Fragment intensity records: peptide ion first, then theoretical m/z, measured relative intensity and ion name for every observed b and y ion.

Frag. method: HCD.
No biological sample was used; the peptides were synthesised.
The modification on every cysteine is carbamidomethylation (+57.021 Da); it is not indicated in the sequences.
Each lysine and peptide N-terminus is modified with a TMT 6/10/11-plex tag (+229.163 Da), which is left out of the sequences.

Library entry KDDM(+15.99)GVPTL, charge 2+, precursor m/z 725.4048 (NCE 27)
233.150 [400] y2, 330.202 [6000] y3, 482.762 [200] b4 2+,
511.273 [500] b5 2+, 560.807 [9999] b6 2+, 609.334 [500] b7 2+,
633.328 [200] y6, 659.857 [1800] b8 2+, 702.455 [400] b2,
817.482 [500] b3, 1021.539 [100] b5, 1120.607 [2500] b6

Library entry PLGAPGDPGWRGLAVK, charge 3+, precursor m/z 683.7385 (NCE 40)
376.276 [1600] y1, 440.307 [800] b2, 475.344 [500] y2,
497.328 [1400] b3, 546.381 [700] y3, 558.348 [200] y8 2+,
568.366 [1800] b4, 606.874 [9999] y9 2+, 659.465 [200] y4,
716.487 [1100] y5, 722.440 [200] b6, 805.454 [100] y14 2+,
837.467 [3701] b7, 991.541 [100] b9, 1212.741 [500] y9

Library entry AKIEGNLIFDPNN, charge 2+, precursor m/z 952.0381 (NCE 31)
247.104 [400] y2, 301.207 [200] b1, 344.156 [4299] y3,
459.183 [900] y4, 536.332 [900] b6 2+, 592.874 [3200] b7 2+,
606.252 [200] y5, 649.416 [3701] b8 2+, 658.465 [300] b2,
722.950 [1300] b9 2+, 771.549 [200] b3, 780.464 [9999] b10 2+,
828.990 [200] b11 2+, 886.011 [500] b12 2+, 900.592 [300] b4,
1071.656 [500] b6, 1184.740 [800] b7, 1297.824 [900] b8,
1444.893 [400] b9, 1559.920 [800] b10

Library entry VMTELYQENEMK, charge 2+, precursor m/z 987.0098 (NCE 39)
329.239 [9599] b1, 376.276 [7099] y1, 460.279 [5898] b2,
507.316 [5200] y2, 561.327 [3701] b3, 636.359 [1899] y3,
690.369 [9999] b4, 750.402 [3200] y4, 803.453 [6699] b5,
879.444 [2300] y5, 966.517 [3200] b6, 1007.503 [2199] y6,
1094.575 [1899] b7, 1170.566 [1899] y7, 1223.618 [1300] b8,
1283.650 [1100] y8, 1337.661 [700] b9, 1412.693 [500] y9,
1466.703 [700] b10, 1513.741 [600] y10, 1644.781 [600] y11

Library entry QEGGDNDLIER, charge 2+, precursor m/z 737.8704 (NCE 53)
175.119 [9999] y1, 304.162 [1300] y2, 358.229 [4499] b1,
417.246 [600] y3, 487.271 [1800] b2, 530.330 [2099] y4,
544.293 [800] b3, 601.314 [600] b4, 645.357 [100] y5,
716.341 [1600] b5, 759.400 [300] y6, 830.384 [500] b6,
945.411 [1300] b7

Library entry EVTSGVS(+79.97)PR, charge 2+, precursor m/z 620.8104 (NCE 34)
175.119 [3200] y1, 272.172 [9999] y2, 359.213 [1400] b1,
458.281 [800] b2, 559.329 [700] b3, 646.361 [500] b4,
703.382 [1100] b5, 802.451 [800] b6

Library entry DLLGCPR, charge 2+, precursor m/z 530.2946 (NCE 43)
175.119 [2837] y1, 272.172 [3879] y2, 345.197 [9999] b1,
432.202 [746] y3, 458.281 [8207] b2, 489.224 [2090] y4,
571.365 [4626] b3, 602.308 [1940] y5, 628.387 [6118] b4,
715.392 [7909] y6, 788.417 [1642] b5

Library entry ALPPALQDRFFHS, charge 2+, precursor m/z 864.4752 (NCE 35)
243.109 [800] y2, 301.207 [9999] b1, 390.177 [300] y3,
414.291 [8100] b2, 511.344 [400] b3, 525.262 [300] y8 2+,
596.356 [400] b9 2+, 609.307 [500] y10 2+, 657.833 [1899] y11 2+,
669.890 [200] b10 2+, 679.434 [500] b5, 693.347 [1999] y5,
743.424 [600] b11 2+, 792.518 [400] b6, 811.954 [1200] b12 2+,
1035.604 [400] b8, 1049.516 [400] y8, 1120.553 [500] y9,
1217.606 [1999] y10, 1314.659 [7997] y11, 1427.743 [1600] y12

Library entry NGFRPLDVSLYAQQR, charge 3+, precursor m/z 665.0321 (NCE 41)
175.119 [9999] y1, 303.178 [1099] y2, 344.213 [2197] b1,
352.706 [1538] b4 2+, 401.235 [4065] b2, 431.236 [879] y3,
457.774 [330] b6 2+, 502.273 [2636] y4, 515.288 [5053] b7 2+,
548.303 [3625] b3, 564.822 [769] b8 2+, 608.338 [3076] b9 2+,
664.880 [2197] b10 2+, 704.404 [439] b4, 746.411 [1648] b11 2+,
778.421 [1758] y6, 865.453 [3186] y7, 964.521 [3955] y8,
1029.568 [769] b7, 1079.548 [1318] y9, 1215.668 [439] b9,
1289.685 [1538] y11

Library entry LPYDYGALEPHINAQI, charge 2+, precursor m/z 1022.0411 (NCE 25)
343.254 [6000] b1, 718.397 [3999] b4, 743.382 [7997] b11 2+,
792.436 [9999] y7, 799.924 [8998] b12 2+, 856.946 [6000] b13 2+,
892.464 [7997] b14 2+, 956.494 [9999] b15 2+, 1122.603 [1000] b8,
1251.646 [6000] b9, 1325.685 [1000] y12

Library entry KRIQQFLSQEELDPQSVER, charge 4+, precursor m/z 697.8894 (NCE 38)
175.119 [1999] y1, 294.218 [100] b1 2+, 304.162 [400] y2,
358.190 [1600] y6 2+, 371.582 [300] b5 3+, 372.268 [100] b2 2+,
403.230 [400] y3, 420.604 [800] b6 3+, 458.299 [700] b7 3+,
487.310 [1100] b8 3+, 490.262 [2199] y4, 492.840 [300] b4 2+,
529.996 [600] b9 3+, 556.869 [1000] b5 2+, 573.010 [800] b10 3+,
587.428 [100] b1, 601.288 [600] y10 2+, 616.024 [200] b11 3+,
618.321 [1200] y5, 630.403 [2300] b6 2+, 686.945 [2500] b7 2+,
692.061 [200] b13 3+, 715.373 [9999] y6, 730.461 [2400] b8 2+,
794.490 [2199] b9 2+, 830.400 [1100] y7, 859.012 [2199] b10 2+,
923.533 [1600] b11 2+, 943.484 [500] y8, 980.075 [100] b12 2+,
1037.589 [600] b13 2+, 1072.527 [200] y9, 1201.570 [200] y10

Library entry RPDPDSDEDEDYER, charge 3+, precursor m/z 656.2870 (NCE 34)
175.119 [600] y1, 299.679 [9999] b3 2+, 405.719 [1000] b5 2+,
467.225 [800] y3, 506.749 [600] b7 2+, 582.252 [200] y4,
598.351 [400] b3, 628.783 [500] b9 2+, 693.305 [200] b10 2+,
711.294 [300] y5, 750.818 [900] b11 2+, 826.321 [300] y6,
896.871 [100] b13 2+, 955.364 [300] y7, 1157.423 [500] y9,
1369.503 [1700] y11

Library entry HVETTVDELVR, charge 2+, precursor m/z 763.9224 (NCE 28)
175.119 [3798] y1, 274.187 [400] y2, 367.229 [6801] b1,
387.271 [2199] y3, 466.298 [4199] b2, 506.269 [1200] b7 2+,
516.314 [9999] y4, 570.790 [3401] b8 2+, 595.340 [2900] b3,
627.332 [1100] b9 2+, 631.341 [700] y5, 676.867 [700] b10 2+,
696.388 [600] b4, 730.409 [400] y6, 797.435 [800] b5,
831.457 [1000] y7, 896.504 [700] b6, 932.505 [2500] y8,
1011.531 [6098] b7, 1061.547 [4099] y9, 1140.573 [2099] b8,
1160.616 [5698] y10, 1253.657 [1500] b9, 1352.726 [1700] b10

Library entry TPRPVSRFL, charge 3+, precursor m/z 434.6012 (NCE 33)
132.102 [469] y1, 279.170 [312] y2, 292.690 [4218] b3 2+,
331.218 [2968] b1, 359.716 [781] y6 2+, 390.750 [625] b5 2+,
434.266 [2500] b6 2+, 435.271 [9999] y3, 486.293 [937] y8 2+,
522.303 [1562] y4, 621.372 [781] y5, 718.425 [3281] y6